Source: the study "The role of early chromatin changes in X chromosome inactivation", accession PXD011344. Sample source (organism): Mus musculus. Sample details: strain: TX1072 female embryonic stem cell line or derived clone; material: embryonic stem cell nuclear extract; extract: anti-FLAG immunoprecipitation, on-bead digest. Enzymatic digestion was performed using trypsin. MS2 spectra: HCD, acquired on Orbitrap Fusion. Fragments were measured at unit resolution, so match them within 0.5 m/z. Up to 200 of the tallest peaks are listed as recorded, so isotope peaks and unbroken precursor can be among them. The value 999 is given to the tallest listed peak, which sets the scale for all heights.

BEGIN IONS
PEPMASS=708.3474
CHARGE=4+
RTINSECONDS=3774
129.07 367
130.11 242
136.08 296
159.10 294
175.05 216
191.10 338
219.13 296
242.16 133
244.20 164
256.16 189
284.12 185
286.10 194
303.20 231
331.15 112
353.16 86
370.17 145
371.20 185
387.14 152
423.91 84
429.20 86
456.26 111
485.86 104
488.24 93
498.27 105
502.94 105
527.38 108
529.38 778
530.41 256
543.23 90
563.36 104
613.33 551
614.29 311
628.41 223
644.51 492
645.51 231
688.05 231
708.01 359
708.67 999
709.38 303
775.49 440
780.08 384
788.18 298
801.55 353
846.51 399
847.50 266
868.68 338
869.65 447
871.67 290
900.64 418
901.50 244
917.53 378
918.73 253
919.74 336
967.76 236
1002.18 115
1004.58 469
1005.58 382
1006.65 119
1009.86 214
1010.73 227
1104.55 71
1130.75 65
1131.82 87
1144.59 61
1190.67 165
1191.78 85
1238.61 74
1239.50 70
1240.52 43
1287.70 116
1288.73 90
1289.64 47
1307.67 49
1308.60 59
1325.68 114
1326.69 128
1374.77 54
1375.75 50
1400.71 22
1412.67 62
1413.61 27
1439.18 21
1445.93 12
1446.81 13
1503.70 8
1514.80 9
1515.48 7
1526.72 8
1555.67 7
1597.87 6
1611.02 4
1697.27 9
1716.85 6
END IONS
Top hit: MSSEMQSLHSPLQSPWSAAFVPEKR [0.99]
PTMs: none; Share of listed intensity explained: 42%; Bond coverage: 13 of 24; Protein: ORC ubiquitin ligase 1 (Obi1, G3X8V5); Location: 671-695; Protein's organism: Mus musculus
Identified fragments: 159.10 (Imm-W) | 175.05 (y1) | 191.10 (a2) | 219.13 (b2) | 303.20 (y2) | 423.91 (y7²⁺) | 502.94 (y9²⁺) | 529.38 (y4) | 530.41 (y4 iso1) | 628.41 (y5) | 644.51 (y11²⁺) | 688.05 (y12²⁺) | 775.49 (y6) | 846.51 (y7) | 847.50 (y7 iso1) | 871.67 (y23³⁺) | 900.64 (y16²⁺) | 917.53 (y8) | 918.73 (y8 iso1) | 1004.58 (y9) | 1005.58 (y9 iso1) | 1190.67 (y10) | 1191.78 (y10 iso1) | 1287.70 (y11) | 1288.73 (y11 iso1) | 1374.77 (y12) | 1375.75 (y12 iso1)